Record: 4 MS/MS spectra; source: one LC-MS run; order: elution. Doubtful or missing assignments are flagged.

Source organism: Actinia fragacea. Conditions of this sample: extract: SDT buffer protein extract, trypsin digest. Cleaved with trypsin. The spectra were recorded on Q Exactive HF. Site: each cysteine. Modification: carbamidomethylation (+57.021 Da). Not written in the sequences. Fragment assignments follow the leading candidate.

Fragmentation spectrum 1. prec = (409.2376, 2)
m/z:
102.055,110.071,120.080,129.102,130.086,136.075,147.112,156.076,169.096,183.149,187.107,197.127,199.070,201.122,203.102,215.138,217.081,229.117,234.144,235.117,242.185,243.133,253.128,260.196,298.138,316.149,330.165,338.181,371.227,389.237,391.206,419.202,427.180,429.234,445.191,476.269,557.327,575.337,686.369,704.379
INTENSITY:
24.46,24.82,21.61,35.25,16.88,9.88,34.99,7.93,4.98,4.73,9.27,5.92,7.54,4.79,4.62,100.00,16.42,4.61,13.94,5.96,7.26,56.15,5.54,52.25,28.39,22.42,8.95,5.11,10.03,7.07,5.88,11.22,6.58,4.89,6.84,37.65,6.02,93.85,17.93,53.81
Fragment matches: y1 +K (147.112), y2 +L (260.196), y3 +E (389.237), y4 +S (476.269), y5 +V (575.337), y6 +E (704.379), b2 +LE (243.133), b4 +VS (429.234), y1-H2O (129.102), y1-NH3 (130.086), y2-H2O (242.185), y3-H2O (371.227), y5-H2O (557.327), y6-H2O (686.369), a2 (215.138), int(VS-H2O) (169.096), int(VS) (187.107), int(SE-H2O) (199.070), int(EV-CO) (201.122), int(SE) (217.081), int(EV) (229.117), int(EVS-H2O) (298.138), int(EVS) (316.149), int(SEL) (330.165), int(EVSE) (445.191), Imm-E (102.055)
Likeliest peptide: LEVSELK, 0.98
Modifications: none | Chemical formula: C36H64N8O13 | Monoisotopic mass: 816.4593 Da

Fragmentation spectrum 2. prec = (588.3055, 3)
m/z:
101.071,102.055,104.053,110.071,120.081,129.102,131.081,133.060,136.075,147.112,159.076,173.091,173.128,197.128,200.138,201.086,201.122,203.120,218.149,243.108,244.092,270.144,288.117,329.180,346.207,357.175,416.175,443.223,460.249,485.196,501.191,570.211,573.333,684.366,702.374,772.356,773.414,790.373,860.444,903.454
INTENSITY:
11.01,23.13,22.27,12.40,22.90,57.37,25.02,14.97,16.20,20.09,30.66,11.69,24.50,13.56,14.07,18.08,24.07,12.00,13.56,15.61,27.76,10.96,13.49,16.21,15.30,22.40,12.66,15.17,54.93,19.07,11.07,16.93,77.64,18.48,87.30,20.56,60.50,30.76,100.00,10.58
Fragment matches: -
Likeliest peptide: none found

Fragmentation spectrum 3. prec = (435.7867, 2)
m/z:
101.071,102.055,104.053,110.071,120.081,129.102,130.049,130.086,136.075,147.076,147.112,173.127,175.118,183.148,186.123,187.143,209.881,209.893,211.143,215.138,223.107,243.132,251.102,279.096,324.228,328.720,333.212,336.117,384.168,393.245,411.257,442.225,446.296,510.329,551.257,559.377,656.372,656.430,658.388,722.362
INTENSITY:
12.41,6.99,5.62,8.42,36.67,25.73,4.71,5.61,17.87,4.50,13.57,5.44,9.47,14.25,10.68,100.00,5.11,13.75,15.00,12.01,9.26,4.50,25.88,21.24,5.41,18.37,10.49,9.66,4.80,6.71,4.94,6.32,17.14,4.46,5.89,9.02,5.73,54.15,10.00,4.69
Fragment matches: y1 +K (147.112), y3 +SV (333.212), y4 +L (446.296), y5 +L (559.377), y6 +P (656.430), y6 2+ (328.720), b2 +TI (215.138), y1-H2O (129.102), y1-NH3 (130.086), a2 (187.143), int(IP-CO) (183.148), int(IP) (211.143), int(IPL) (324.228), int(PLLS) (411.257), int(PLLSV) (510.329)
Likeliest peptide: TIPLLSVK, 0.90
Modifications: none | Chemical formula: C41H75N9O11 | Monoisotopic mass: 869.5586 Da

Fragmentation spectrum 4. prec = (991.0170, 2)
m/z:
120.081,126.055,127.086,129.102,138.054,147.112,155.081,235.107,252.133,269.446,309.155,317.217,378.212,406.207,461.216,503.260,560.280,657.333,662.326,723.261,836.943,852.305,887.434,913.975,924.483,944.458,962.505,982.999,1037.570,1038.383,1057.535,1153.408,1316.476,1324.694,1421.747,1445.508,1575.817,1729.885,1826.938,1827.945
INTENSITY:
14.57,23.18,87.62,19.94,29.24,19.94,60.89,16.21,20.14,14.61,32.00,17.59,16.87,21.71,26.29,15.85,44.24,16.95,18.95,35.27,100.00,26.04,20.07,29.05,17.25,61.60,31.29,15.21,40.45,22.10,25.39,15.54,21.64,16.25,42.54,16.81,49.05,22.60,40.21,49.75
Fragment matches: y1 +K (147.112), y16 (1421.747), y18 +PG (1575.817), y19 2+ +P (836.943), y20 +G (1729.885), y21 +P (1826.938), y21 2+ (913.975), y22 2+ +P (962.505), b2 +GP (155.081), b3 +P (252.133), b4 +G (309.155), b5 +P (406.207), b6 +P (503.260), b7 +G (560.280), y1-H2O (129.102), a2 (127.086), a5 (378.212), y21 13C (1827.945)
Likeliest peptide: GPPGPPGIPGSSGAPGPKGDPGK, 0.70; or GPPGPPGPIGSSGAPGPKGDPGK, 0.05